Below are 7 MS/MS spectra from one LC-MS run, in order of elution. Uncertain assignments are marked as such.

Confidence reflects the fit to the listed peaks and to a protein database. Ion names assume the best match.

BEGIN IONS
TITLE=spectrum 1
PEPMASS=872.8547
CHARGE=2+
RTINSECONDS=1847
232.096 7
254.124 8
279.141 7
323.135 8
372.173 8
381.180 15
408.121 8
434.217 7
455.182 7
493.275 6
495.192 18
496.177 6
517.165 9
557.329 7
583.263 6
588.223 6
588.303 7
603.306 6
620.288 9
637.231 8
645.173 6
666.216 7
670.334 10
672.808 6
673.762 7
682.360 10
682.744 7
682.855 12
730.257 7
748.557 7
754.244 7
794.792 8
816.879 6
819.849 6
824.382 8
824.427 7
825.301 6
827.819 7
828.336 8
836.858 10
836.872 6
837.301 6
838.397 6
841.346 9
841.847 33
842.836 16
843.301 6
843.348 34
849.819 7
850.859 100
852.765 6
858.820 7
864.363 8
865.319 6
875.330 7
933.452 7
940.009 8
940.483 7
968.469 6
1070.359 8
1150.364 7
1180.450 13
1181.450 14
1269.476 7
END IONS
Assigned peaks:
- 603.306: y5
- 408.121: b3
- 666.216: b5
- 864.363: p-NH3++
Suggested sequence: M[+15.9949]MEEESFQNEEIGR
Confidence: 0.20
Other possibilities: MM[+15.9949]EEESFQNEEIGR (prob. 0.15)
The doubt is over which residue is modified.
Observed mass: 1743.695 Da

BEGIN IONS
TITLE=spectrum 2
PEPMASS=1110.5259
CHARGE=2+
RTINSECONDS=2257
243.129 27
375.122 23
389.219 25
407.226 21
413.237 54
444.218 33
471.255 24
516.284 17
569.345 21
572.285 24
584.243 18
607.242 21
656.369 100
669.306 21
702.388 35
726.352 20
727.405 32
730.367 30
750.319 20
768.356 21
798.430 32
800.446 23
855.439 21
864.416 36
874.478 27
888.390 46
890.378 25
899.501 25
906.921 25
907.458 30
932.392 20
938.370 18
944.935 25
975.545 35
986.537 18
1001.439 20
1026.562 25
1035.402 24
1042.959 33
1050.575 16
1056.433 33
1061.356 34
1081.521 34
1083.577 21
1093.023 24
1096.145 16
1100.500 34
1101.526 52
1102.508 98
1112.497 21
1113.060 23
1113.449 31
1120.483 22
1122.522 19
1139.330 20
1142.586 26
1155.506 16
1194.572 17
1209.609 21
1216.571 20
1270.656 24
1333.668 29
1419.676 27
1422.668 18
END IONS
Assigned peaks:
- 413.237: y4
- 569.345: y5
- 656.369: y6
- 727.405: y7
- 899.501: y9
- 986.537: y10
- 1419.676: y14
- 243.129: b2
- 888.390: b8
- 1120.483: b10
- 1001.439: b9-H2O
- 1101.526: p-H2O++
Suggested sequence: LEEDINSSMTNSTAASRPPVT
Confidence: 0.98
Elemental formula: C90H150N26O37S
Share of listed intensity explained: 25%
Cleavages seen: 10 of 20
Protein: Poly(rC)-binding protein 1 (PCBP1, Q15365)
Organism: Homo sapiens
Observed mass: 2219.037 Da
Residues the ladder does not order: L1-E2, E3-S7, M9-T10, T13-A14, P18-T21

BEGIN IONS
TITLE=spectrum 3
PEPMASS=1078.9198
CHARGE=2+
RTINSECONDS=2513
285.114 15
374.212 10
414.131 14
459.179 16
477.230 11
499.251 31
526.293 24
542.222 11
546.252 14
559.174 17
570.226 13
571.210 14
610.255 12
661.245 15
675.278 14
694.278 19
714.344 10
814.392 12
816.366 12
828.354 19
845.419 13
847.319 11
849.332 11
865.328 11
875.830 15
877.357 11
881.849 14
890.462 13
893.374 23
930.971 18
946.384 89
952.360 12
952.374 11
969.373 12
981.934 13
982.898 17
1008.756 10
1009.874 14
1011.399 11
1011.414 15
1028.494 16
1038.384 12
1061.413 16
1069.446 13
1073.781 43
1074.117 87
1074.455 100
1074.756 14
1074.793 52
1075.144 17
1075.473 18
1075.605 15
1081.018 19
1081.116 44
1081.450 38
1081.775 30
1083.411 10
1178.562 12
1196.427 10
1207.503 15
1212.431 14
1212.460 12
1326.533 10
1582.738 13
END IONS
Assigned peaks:
- 849.332: y6
- 946.384: y7
- 1074.455: y8
- 459.179: b4
- 952.360: b8
- 1083.411: b9
- 969.373: y15-NH3++
- 542.222: b5-H2O
Suggested sequence: DSQQTNDYMQPEEDWDR
Confidence: 0.50
Observed mass: 2155.825 Da

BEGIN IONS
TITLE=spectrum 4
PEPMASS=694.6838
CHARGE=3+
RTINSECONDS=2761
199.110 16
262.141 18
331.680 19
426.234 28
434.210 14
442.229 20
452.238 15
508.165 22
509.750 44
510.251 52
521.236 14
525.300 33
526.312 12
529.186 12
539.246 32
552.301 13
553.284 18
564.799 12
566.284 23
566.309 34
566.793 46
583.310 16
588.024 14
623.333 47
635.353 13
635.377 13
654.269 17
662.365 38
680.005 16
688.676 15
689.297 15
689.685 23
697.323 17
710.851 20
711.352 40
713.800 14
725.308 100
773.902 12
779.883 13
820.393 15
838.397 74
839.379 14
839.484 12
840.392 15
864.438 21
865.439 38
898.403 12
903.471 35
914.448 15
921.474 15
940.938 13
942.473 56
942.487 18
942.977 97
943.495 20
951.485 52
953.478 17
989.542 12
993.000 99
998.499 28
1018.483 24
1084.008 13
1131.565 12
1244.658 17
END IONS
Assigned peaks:
- 539.246: y4
- 654.269: y5
- 725.308: y6
- 838.397: y7
- 951.485: y8
- 710.851: y13++
- 864.438: y16++
- 942.473: y18++
- 993.000: y19++
- 199.110: b2
- 426.234: b5
- 525.300: b6
- 662.365: b7
- 331.680: b7++
- 903.471: b10
- 452.238: b10++
- 1018.483: b11
- 509.750: b11++
- 1131.565: b12
- 566.284: b12++
- 1244.658: b13
- 521.236: y4-H2O
- 820.393: y7-H2O
- 688.676: p-H2O+++
- 508.165: internal DYDN
- 583.310: internal PSGDII
- 510.251: b11++ isotope
- 942.977: y18++ isotope
Suggested sequence: PTGVAVHPSGDIIIADYDNK
Confidence: 0.99
Elemental formula: C92H144N24O31
Share of listed intensity explained: 60%
Cleavages seen: 13 of 19
Protein: Tripartite motif-containing protein 2 (TRIM2, Q9C040)
Organism: Homo sapiens
Observed mass: 2081.030 Da
Residues the ladder does not order: G3-V4, P8-G10, Y17-K20

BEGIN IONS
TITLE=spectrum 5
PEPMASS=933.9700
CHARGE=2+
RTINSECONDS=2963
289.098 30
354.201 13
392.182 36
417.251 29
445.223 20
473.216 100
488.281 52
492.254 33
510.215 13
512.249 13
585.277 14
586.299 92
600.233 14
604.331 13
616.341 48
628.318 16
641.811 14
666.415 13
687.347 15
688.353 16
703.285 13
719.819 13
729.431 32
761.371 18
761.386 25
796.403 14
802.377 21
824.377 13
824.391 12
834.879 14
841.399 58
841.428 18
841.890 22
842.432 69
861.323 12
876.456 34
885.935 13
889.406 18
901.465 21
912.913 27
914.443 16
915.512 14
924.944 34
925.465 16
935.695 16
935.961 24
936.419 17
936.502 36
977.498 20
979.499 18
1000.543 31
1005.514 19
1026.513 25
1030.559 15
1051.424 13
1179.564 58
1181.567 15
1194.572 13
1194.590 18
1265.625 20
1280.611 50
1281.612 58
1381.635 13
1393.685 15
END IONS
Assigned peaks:
- 417.251: y3
- 488.281: y4
- 616.341: y5
- 729.431: y6
- 876.456: y7
- 977.498: y8
Suggested sequence: ALC[+57.0215]RITDGTM[+15.9949]LQAIER via the M+3 peak
Confidence: 0.50
Observed mass: 1865.925 Da (M+3 peak)

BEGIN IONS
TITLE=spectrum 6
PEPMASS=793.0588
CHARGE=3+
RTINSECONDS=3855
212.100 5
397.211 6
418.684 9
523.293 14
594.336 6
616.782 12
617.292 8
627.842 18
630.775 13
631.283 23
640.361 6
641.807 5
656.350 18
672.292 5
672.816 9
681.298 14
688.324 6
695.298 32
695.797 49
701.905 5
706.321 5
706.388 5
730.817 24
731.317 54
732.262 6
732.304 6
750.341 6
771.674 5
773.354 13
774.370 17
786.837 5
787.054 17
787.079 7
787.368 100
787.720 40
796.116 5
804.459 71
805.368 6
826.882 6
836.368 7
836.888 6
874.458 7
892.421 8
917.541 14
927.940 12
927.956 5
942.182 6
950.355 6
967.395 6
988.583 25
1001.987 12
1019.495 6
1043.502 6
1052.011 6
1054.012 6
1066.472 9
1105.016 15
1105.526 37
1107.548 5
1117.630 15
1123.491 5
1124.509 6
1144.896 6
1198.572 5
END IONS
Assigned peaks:
- 523.293: y4
- 594.336: y5
- 804.459: y7
- 917.541: y8
- 988.583: y9
- 1117.630: y10
- 627.842: y11++
- 656.350: y12++
- 836.368: b7
- 418.684: b7++
- 967.395: b8
- 1066.472: b9
- 1123.491: b10
- 630.775: b11++
- 695.298: b12++
- 730.817: b13++
- 787.368: b14++
- 892.421: b16++
- 927.940: b17++
- 1052.011: b19++
- 826.882: b15-H2O++
- 1043.502: b19-NH3++
- 787.054: p-H2O+++
- 695.797: b12++ isotope
Suggested sequence: [+26.0157]-KGETFSC[+57.0215]MVGHEALPLAFTQK
Confidence: 0.40
Observed mass: 2376.155 Da

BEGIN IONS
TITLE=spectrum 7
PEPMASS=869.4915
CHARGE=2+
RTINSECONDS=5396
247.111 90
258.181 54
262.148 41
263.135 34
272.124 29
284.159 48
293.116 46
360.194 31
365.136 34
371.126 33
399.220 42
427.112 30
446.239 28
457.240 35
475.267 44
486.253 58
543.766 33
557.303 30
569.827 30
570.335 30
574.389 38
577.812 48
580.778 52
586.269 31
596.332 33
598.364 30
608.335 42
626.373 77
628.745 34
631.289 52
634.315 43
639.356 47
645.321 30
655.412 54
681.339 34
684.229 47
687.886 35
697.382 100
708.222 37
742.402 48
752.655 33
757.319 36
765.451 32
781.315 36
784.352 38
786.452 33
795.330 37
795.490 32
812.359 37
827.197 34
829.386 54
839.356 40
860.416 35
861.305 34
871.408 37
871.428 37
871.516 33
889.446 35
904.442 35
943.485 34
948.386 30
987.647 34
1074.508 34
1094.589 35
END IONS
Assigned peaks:
- 247.111: y2
- 360.194: y3
- 697.382: b7
Suggested sequence: ALEAAQIIIDVLQLPM
Confidence: 0.35
Observed mass: 1736.968 Da

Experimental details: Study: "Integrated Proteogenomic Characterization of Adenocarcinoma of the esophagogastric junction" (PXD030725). The sample was obtained from Homo sapiens. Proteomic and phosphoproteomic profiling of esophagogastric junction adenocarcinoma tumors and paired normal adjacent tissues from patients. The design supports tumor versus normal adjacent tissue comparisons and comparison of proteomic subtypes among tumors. Conditions of this sample: material: esophagogastric junction tissue. The enzyme used for digestion was trypsin. Acquisition was done on autoflex.